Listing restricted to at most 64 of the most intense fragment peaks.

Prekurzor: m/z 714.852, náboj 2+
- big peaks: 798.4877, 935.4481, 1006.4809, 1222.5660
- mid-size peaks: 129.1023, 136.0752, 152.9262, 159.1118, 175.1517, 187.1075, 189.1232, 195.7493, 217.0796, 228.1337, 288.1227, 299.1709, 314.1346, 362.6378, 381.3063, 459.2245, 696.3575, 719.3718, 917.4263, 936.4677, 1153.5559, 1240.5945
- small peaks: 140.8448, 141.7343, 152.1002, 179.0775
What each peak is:
int SV-CO 159.1118
int SV 187.1075
y2 189.1232
b8-H2O++ 459.2245
b6 719.3718
b8-H2O 917.4263
b8 935.4481
b9 1006.4809
b10 1153.5559
b11-H2O 1222.5660
b11 1240.5945
Ranking:
1) KNFESLSEAFSVA [very likely]
Elemental formula: C64H97N15O22
Monoisotopic mass: 1427.6933 Da
Intensity explained: 57%
Bonds covered: 5 of 12
Protein match: Dolichyl-diphosphooligosaccharide--protein glycosyltransferase subunit 2 (RPN2, P04844)
Residues: 244-256
Organism: Homo sapiens
Measured neutral mass: 1427.689 Da
Order taken from the database: K1-L6, S7-E8, V12-A13

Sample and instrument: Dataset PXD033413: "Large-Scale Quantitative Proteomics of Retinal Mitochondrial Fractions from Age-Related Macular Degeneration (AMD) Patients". The sample analysed here came from Homo sapiens. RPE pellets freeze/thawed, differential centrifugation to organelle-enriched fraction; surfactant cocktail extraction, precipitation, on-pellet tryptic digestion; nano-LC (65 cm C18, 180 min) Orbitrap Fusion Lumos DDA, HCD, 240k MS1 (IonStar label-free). Sample conditions: material: retinal pigment epithelium, organelle-enriched fraction; clinical group: early AMD (Minnesota Grading System stage 2). Enzymatic digestion was performed using trypsin. What were the spectra measured on? Orbitrap Fusion Lumos.